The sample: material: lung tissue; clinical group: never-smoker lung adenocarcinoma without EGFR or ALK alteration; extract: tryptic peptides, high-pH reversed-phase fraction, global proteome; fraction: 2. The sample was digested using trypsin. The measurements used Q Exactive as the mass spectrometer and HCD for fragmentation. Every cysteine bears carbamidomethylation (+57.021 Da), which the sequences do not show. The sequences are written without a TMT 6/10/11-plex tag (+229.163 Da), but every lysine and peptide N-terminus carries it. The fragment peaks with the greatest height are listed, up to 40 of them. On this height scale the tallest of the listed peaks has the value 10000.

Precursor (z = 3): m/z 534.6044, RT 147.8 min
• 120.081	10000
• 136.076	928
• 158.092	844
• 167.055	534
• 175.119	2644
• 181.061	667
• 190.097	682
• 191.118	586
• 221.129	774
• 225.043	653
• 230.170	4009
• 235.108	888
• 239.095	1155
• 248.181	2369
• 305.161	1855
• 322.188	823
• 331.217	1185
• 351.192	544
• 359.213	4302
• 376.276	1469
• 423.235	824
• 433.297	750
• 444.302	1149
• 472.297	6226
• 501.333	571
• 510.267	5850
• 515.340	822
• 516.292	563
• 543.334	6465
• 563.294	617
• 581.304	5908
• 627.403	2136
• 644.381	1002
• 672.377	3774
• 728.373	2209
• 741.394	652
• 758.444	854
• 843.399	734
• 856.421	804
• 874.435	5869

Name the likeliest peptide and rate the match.
ELAESDFASTFR 99%

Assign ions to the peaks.
y1 +R = 175.119 | y2 +F = 322.188 | y3 +T = 423.235 | y4 +S = 510.267 | y5 +A = 581.304 | y6 +F = 728.373 | y7 +D = 843.399 | b1 +E = 359.213 | b2 +L = 472.297 | b3 +A = 543.334 | b4 +E = 672.377 | b6 +SD = 874.435 | y1-NH3 = 158.092 | y2-NH3 = 305.161 | y5-H2O = 563.294 | b5-H2O = 741.394 | b6-H2O = 856.421 | a1 = 331.217 | a2 = 444.302 | a3 = 515.340 | a4 = 644.381 | Imm-F = 120.081 | tag ion = 230.170

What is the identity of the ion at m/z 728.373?
mz=728.373; ion=y6; description=the last 6 residues (FASTFR), charge 1+

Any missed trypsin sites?
No.

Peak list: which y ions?
y1, y2, y3, y4, y5, y6 and y7.